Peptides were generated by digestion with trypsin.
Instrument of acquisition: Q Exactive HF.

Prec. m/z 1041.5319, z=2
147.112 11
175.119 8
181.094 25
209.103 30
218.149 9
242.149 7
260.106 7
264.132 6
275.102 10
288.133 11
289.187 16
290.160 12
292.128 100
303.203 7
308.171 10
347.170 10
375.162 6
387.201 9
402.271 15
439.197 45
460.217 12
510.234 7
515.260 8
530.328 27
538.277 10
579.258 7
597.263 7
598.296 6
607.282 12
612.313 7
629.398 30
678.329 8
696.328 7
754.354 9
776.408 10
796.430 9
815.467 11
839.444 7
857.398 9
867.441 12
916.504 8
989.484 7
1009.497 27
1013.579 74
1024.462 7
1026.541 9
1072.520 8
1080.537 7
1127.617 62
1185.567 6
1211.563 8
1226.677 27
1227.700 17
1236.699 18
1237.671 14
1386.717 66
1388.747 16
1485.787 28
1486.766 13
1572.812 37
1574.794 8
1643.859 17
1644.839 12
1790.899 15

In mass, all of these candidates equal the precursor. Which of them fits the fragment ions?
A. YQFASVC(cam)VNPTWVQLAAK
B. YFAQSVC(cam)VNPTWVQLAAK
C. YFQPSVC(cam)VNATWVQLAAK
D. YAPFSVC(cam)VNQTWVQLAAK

A fits best. Series b and y, matched ions: 19 for A, 16 for B, 9 for C and 7 for D.

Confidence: 0.99
What each peak is: 147.112: y1, 218.149: y2, 289.187: y3, 402.271: y4, 530.328: y5, 629.398: y6, 815.467: y7, 1013.579: y9, 1127.617: y10, 1226.677: y11, 1386.717: y12, 1485.787: y13, 1572.812: y14, 1643.859: y15, 292.128: b2, 439.197: b3, 510.234: b4, 597.263: b5, 696.328: b6, 275.102: b2-NH3, 579.258: b5-H2O, 678.329: b6-H2O, 264.132: a2, 242.149: int(QL), 260.106: int(VC(cam)), 288.133: int(TW), 347.170: int(QFA), 387.201: int(TWV), 515.260: int(TWVQ), 612.313: int(PTWVQ)